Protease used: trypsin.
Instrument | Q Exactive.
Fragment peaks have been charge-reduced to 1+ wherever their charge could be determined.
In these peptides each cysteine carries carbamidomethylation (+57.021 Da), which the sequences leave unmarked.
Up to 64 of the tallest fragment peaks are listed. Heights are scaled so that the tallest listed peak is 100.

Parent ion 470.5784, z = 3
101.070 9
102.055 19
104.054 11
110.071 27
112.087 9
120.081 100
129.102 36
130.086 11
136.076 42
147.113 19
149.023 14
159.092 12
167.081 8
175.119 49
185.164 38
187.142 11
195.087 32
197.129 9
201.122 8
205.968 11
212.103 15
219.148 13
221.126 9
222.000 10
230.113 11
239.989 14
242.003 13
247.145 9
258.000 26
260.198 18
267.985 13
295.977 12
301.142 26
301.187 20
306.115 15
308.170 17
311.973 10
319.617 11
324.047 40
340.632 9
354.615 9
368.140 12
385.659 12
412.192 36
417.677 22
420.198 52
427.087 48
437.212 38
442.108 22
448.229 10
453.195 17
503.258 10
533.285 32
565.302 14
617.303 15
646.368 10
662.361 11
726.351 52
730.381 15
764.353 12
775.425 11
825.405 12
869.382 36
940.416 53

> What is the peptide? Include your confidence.
* GHLEPTELLMNR (prob. 99%)

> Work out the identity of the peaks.
102.06 = immonium E, 104.05 = immonium M, 110.07 = immonium H, 112.09 = immonium R-17, 175.12 = y1, 195.09 = b2, 308.17 = b3, 420.20 = y3, 437.21 = b4, 533.29 = y4, 617.30 = b6-18, 646.37 = y5, 764.35 = b7

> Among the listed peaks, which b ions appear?
b2, b3, b4 and b7.

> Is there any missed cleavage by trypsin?
Zero.